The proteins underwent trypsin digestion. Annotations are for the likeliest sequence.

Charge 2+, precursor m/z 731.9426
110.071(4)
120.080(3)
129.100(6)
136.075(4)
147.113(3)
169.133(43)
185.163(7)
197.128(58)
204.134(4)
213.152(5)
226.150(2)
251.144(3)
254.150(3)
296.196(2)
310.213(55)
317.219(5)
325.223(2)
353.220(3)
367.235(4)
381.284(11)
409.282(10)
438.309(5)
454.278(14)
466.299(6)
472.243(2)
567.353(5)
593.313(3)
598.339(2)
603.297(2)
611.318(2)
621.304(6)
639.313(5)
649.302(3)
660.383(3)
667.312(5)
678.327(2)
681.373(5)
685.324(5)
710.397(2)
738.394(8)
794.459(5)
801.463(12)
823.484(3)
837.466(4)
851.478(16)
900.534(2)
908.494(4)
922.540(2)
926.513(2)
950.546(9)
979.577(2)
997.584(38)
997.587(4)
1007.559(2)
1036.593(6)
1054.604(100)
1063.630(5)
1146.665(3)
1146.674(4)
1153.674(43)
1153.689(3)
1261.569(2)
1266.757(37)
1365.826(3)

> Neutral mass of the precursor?
1461.871 Da, i.e. (m/z − 1.00728) × 2.

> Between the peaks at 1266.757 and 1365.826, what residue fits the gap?
The match is valine (V): gap 99.069, residue mass 99.068.

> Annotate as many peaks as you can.
147.11 = y1 +K, 204.13 = y2 +G, 317.22 = y3 +L, 454.28 = y4 +H, 801.46 = y7 +SFL, 900.53 = y8 +V, 997.58 = y9 +P, 1054.60 = y10 +G, 1153.67 = y11 +V, 1266.76 = y12 +L, 1365.83 = y13 +V, 197.13 = b2 +PV, 310.21 = b3 +L, 409.28 = b4 +V, 466.30 = b5 +G, 1146.67 = b11, 979.58 = y9-H2O, 1036.59 = y10-H2O, 169.13 = a2, 381.28 = a4, 438.31 = a5, 254.15 = internal-VGP, 353.22 = internal-VGPV, 367.24 = internal-LVGP, 681.37 = internal-PVSFLH, 110.07 = immonium H, 120.08 = immonium F

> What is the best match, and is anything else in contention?
PVLVGPVSFLHLGK
Confidence: 99%

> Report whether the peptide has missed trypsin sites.
None.

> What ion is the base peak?
The annotation at m/z 1054.604 is y10, which stands for the last 10 residues (GPVSFLHLGK), charge 1+.

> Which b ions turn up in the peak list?
b2, b3, b4, b5 and b11.

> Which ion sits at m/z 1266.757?
You are looking at y12 at m/z 1266.757, which corresponds to the last 12 residues (LVGPVSFLHLGK), charge 1+.